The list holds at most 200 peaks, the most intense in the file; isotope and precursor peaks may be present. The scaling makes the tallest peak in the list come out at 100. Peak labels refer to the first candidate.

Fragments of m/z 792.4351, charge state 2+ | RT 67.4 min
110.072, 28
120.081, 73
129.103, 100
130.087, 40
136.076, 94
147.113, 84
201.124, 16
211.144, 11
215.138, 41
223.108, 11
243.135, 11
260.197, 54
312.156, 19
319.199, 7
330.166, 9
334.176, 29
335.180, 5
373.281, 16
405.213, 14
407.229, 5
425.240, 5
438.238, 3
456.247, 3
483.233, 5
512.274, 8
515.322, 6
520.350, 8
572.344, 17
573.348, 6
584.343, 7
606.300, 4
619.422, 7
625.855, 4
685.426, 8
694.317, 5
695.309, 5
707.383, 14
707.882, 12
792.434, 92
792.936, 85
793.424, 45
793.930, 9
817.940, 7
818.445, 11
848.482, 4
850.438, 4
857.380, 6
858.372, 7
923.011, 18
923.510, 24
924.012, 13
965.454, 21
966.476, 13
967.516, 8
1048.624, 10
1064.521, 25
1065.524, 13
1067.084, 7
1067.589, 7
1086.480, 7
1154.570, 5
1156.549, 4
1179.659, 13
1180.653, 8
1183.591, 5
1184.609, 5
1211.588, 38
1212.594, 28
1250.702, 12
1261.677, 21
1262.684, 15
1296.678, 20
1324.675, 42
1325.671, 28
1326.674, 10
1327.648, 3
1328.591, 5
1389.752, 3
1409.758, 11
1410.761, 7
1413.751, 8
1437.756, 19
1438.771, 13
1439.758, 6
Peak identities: F immonium = 120.081 | y1-H2O = 129.103 | y1-NH3 = 130.087 | Y immonium = 136.076 | y1 = 147.113 | y2 = 260.197 | b3 = 334.176 | b3 isotope = 335.180 | y3 = 373.281 | b4 = 405.213 | b9^2+ = 483.233 | y4 = 520.350 | b11^2+ = 606.300 | y5 = 619.422 | y11^2+ = 625.855 | b7 = 694.317 | y12^2+ = 707.383 | y12^2+ isotope = 707.882 | parent^2+ = 792.434 | parent^2+ isotope = 792.936 | b9 = 965.454 | y9 = 1048.624 | b10 = 1064.521 | b10 isotope = 1065.524 | y10 = 1179.659 | y10 isotope = 1180.653 | a11 = 1183.591 | b11 = 1211.588 | b11 isotope = 1212.594 | y11 = 1250.702 | a12 = 1296.678 | b12 = 1324.675 | b12 isotope = 1325.671 | b12 2nd isotope = 1326.674 | a13 = 1409.758 | a13 isotope = 1410.761 | y12 = 1413.751 | b13 = 1437.756 | b13 isotope = 1438.771
ID: GIYAMASRDVFLLK
Est. probability: 99%
Modifications: none
Molecular formula: C73H118N18O19S
Calculated mass: 1582.8541 Da
Mass error: +1.0 ppm
Backbone bonds with an ion: 10 of 13
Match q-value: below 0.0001
From protein: Kinesin-like protein KIF2C (Kif2c, Q922S8)
Protein's organism: Mus musculus
Observed mass: 1582.856 Da
Order not fixed by the main ion series: G1-I2, A6-S7, R8-D9
Further peaks fit a co-eluting peptide: ELSLSPITGSKPSAASYLGPVATK/3 at m/z 792.10, with b2 = 243.135 | y3 = 319.199 | b3 = 330.166 | y5 = 515.322 | y6 = 572.344 | y7 = 685.426 | y13 = 1261.677

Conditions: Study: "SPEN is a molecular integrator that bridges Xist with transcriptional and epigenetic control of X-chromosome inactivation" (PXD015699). Derived from Mus musculus. Experimental condition: material: nuclear extract; extract: GFP-trap immunoprecipitate. The sample was digested using trypsin. Acquired on Q Exactive HF-X with HCD.